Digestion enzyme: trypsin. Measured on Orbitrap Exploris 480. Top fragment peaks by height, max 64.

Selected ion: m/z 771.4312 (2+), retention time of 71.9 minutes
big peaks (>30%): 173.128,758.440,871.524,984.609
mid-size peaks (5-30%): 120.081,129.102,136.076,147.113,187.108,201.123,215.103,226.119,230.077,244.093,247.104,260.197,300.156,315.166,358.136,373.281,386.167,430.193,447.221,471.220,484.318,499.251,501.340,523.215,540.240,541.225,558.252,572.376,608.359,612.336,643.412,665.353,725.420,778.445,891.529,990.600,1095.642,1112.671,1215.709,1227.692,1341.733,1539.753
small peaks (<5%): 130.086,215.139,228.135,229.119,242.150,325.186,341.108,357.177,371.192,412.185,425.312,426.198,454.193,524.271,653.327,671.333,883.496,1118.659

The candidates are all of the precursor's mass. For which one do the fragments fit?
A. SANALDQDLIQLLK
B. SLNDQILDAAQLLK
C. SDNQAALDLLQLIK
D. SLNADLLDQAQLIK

SLNDQILDAAQLLK (B). Matched fragment ions of the b and y series: 4 for A, 17 for B, 4 for C and 9 for D.

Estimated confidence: 99%
Fragment annotation: y(1)-H2O = 129.102; y(1)-NH3 = 130.086; y(1) = 147.113; a(2) = 173.128; b(2) = 201.123; LN internal = 228.135; LD internal = 229.119; ND internal = 230.077; QI internal = 242.150; DQ internal = 244.093; y(2) = 260.197; LDA internal = 300.156; b(3) = 315.166; DQI internal = 357.177; NDQ internal = 358.136; LDAA internal = 371.192; y(3) = 373.281; DAAQ internal = 386.167; b(4)-H2O = 412.185; b(4) = 430.193; LNDQ internal = 471.220; y(4)-NH3 = 484.318; y(4) = 501.340; b(5)-H2O = 540.240; b(5)-NH3 = 541.225; b(5) = 558.252; y(5) = 572.376; y(6) = 643.412; b(6)-H2O = 653.327; b(6) = 671.333; y(7) = 758.440; y(8) = 871.524; y(9) = 984.609; y(10)-NH3 = 1095.642; y(10) = 1112.671; y(11) = 1227.692; y(12) = 1341.733